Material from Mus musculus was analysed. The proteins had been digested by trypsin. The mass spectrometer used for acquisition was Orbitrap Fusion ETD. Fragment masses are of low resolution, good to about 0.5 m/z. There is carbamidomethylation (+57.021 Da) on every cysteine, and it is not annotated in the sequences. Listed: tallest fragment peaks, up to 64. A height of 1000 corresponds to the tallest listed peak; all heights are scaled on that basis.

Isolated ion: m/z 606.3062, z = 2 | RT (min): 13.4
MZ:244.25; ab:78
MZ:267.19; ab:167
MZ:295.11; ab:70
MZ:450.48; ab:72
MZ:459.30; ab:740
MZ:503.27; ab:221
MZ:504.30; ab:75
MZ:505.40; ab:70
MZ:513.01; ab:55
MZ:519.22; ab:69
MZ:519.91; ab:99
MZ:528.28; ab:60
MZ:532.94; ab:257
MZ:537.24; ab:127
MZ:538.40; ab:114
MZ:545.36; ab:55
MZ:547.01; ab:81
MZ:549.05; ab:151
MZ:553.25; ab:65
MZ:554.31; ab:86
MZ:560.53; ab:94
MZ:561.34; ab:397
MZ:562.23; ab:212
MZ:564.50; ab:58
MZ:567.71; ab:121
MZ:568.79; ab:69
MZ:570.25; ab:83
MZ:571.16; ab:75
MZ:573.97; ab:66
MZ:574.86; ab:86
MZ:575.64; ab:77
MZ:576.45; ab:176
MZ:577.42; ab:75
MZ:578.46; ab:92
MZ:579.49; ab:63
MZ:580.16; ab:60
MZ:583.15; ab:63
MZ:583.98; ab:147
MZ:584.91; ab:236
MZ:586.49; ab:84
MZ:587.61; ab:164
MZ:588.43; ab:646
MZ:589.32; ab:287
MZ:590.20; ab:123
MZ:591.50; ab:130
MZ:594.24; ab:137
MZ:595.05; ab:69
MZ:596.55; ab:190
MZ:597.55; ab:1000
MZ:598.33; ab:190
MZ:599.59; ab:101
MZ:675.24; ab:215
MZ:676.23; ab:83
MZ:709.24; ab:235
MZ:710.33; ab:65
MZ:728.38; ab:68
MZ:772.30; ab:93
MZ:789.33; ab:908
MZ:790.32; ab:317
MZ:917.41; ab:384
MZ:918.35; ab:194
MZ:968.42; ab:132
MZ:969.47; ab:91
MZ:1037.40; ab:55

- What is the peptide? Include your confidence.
  FFKNGDTASPK
Match probability: 99%

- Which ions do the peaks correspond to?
  precursor-H2O^2+ 597.55
y8 789.33
y9^2+ 459.30
y9 917.41
y8 isotope 790.32
y10^2+ 532.94
b6 709.24
y5 503.27
y7 675.24
y9 isotope 918.35
a2 267.19
b5 594.24
b9 968.42
b4 537.24
y8-NH3 772.30
b9 isotope 969.47
y7 isotope 676.23
y2 244.25
y5 isotope 504.30
b2 295.11
b5 isotope 595.05
b4-H2O 519.22
b6 isotope 710.33
a10 1037.40

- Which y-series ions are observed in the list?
  y2, y5, y7, y8, y9 and y10.

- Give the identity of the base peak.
  m/z 597.55 corresponds to precursor-H2O^2+, i.e. the whole peptide after loss of water.

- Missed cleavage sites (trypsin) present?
  1, located after K3.